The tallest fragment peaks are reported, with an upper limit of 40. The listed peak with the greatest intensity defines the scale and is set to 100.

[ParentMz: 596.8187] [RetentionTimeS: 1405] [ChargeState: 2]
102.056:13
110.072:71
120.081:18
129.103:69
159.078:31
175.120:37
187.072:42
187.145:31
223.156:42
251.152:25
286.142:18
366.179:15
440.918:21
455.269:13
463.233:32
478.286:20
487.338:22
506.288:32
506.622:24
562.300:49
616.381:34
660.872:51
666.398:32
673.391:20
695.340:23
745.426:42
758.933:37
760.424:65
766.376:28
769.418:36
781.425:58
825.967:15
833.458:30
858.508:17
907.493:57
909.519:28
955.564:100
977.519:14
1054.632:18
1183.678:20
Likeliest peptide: GEVFSGQDIIK [fairly high]
Modifications: none | Molecular formula: C53H85N13O18 | Precursor mass error: +7.8 ppm | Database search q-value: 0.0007 | Source protein: Glutamate synthase large subunit domain 1 stand-alone protein (DEACI_1340, A0A8S0XVY5) | Protein positions: 23-33 | Organism: Acididesulfobacillus acetoxydans
Ion assignments: 129.103 (y1-H2O), 760.424 (y7), 907.493 (y8), 187.072 (b2), 159.078 (a2), 673.391 (y6), 120.081 (imm(F)), 286.142 (b3), 102.056 (imm(E))
Likely co-fragmented peptide: HIEVTDALKDYVTKR, 3+, precursor 596.66. Ions: 175.120 (y1), 251.152 (b2), 666.398 (y5), 695.340 (b6), 766.376 (b7), 781.425 (y6), 909.519 (y7)

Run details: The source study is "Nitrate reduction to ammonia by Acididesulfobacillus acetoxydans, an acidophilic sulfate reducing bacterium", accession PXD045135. The sample originates from Acididesulfobacillus acetoxydans. For digestion, trypsin was used. The instrument in this experiment was Orbitrap Exploris 480; ions were fragmented by HCD.